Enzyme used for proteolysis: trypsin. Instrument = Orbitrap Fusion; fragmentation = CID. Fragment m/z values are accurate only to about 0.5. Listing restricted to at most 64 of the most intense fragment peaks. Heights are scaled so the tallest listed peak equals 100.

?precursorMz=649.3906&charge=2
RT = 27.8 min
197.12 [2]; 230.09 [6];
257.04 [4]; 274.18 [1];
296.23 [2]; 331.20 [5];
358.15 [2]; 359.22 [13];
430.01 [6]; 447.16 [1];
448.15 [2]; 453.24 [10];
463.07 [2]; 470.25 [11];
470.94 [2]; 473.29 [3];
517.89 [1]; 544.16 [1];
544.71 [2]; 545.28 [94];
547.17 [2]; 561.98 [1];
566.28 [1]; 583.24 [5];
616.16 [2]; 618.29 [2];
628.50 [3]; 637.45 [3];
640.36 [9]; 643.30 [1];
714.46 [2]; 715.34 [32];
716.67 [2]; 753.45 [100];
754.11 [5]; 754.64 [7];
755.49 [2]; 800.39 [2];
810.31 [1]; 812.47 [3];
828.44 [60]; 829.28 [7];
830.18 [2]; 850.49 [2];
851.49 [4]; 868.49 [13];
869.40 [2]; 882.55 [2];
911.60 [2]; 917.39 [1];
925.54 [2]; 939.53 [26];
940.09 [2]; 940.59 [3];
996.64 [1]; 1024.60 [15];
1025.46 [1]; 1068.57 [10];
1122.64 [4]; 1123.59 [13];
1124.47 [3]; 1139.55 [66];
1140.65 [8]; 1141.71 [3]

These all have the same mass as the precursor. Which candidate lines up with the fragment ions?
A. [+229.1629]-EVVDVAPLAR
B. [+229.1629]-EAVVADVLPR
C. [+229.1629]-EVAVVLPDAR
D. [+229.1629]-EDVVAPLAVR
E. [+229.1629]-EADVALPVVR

Option E, [+229.1629]-EADVALPVVR. Matched b and y ions per candidate: 4 for A, 7 for B, 5 for C, 6 for D and 14 for E.

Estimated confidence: very high
Marked peaks: 257.04 = y2-NH3; 274.18 = y2; 331.20 = a1; 359.22 = b1; 453.24 = y4-NH3; 470.25 = y4; 545.28 = b3; 583.24 = y5; 637.45 = y6-NH3; 640.36 = precursor-H2O 2+; 715.34 = b5; 753.45 = y7; 800.39 = a6; 828.44 = b6; 829.28 = b6 isotope; 850.49 = y8-H2O; 851.49 = y8-NH3; 868.49 = y8; 869.40 = y8 isotope; 939.53 = y9; 1024.60 = b8; 1025.46 = b8 isotope; 1123.59 = b9; 1124.47 = b9 isotope